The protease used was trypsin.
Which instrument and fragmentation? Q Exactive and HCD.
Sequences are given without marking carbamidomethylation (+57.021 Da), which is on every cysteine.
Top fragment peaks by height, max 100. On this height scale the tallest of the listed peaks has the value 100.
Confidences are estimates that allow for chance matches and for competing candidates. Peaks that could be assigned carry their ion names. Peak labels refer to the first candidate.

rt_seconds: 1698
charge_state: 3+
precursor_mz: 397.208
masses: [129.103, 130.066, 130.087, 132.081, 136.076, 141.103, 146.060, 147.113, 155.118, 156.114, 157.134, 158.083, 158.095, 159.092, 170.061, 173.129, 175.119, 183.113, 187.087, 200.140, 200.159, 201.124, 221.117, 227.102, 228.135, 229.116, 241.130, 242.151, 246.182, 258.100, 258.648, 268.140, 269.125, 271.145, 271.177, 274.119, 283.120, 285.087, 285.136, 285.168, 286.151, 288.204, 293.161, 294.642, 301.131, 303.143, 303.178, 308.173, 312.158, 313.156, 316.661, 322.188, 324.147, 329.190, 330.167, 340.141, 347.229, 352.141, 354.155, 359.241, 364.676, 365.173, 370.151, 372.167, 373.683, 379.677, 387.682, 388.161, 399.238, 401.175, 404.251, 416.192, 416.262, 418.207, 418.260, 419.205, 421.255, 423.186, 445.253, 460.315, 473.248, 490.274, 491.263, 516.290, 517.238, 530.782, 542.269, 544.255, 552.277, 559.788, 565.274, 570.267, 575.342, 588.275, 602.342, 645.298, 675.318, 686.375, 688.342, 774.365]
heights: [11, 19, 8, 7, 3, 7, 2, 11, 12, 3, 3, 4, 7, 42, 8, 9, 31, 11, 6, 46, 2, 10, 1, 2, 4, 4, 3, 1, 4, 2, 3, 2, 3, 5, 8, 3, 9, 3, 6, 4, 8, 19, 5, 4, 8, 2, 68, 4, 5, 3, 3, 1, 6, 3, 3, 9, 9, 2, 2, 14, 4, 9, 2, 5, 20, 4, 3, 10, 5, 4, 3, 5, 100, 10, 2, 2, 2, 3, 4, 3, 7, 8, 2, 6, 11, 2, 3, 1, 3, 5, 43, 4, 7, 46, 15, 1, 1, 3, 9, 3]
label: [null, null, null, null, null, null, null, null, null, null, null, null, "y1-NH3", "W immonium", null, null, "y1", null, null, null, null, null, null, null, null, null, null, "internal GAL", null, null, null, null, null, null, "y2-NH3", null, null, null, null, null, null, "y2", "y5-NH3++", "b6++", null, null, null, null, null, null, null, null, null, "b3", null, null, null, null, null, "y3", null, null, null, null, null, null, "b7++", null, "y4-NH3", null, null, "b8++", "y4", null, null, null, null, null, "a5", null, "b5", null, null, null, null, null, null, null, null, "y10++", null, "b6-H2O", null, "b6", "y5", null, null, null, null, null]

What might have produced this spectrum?
ATRSGN(deam)WGALR
Confidence in the match: confident